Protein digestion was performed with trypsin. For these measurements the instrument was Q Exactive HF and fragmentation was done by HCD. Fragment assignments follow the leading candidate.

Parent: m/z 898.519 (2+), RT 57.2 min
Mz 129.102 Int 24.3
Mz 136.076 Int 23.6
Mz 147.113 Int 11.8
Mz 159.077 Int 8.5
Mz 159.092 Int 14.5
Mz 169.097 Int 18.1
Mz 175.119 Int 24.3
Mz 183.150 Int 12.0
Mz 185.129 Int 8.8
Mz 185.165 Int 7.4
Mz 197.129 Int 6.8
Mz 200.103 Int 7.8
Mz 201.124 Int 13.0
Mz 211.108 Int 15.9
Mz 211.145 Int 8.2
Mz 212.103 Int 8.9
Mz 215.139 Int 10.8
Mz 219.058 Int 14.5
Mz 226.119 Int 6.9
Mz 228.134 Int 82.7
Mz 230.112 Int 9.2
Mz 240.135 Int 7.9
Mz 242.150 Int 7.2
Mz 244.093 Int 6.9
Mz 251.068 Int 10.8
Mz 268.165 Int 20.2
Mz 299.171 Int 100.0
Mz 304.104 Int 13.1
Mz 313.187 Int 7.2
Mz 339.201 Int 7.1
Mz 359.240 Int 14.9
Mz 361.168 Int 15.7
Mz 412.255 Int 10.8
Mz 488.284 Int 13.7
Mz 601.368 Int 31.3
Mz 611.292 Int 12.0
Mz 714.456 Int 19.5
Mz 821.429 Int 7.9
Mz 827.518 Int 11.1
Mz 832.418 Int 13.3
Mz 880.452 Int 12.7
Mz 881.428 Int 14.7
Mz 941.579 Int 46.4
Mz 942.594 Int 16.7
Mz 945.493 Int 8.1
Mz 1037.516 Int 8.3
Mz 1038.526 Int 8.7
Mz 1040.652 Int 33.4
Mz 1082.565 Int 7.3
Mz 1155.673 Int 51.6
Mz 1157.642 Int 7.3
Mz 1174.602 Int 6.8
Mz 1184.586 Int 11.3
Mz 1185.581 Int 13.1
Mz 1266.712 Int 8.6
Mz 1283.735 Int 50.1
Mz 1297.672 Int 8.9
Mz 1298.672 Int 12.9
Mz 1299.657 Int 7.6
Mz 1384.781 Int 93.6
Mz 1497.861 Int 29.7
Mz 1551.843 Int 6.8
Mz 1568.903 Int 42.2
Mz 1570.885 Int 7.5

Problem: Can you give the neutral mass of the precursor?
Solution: Multiplying (m/z − 1.00728) by 2 gives a neutral mass of 1795.023 Da.

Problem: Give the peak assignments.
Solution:
| m/z | ion |
|---|---|
| 175.119 | y1 +R |
| 359.240 | y3 +AL |
| 488.284 | y4 +E |
| 601.368 | y5 +L |
| 714.456 | y6 +I |
| 941.579 | y8 +NL |
| 1040.652 | y9 +V |
| 1155.673 | y10 +D |
| 1283.735 | y11 +Q |
| 1384.781 | y12 +T |
| 1497.861 | y13 +L |
| 1568.903 | y14 +A |
| 228.134 | b2 +VQ |
| 299.171 | b3 +A |
| 412.255 | b4 +L |
| 1266.712 | y11-NH3 |
| 211.108 | b2-NH3 |
| 185.129 | internal AL |
| 197.129 | internal LT-H2O |
| 200.103 | internal QA |
| 212.103 | internal TQ-H2O |
| 215.139 | internal LT |
| 230.112 | internal TQ |
| 244.093 | internal QD |
| 313.187 | internal QAL |

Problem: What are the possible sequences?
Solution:
  VQALTQDVNLILEALR 99%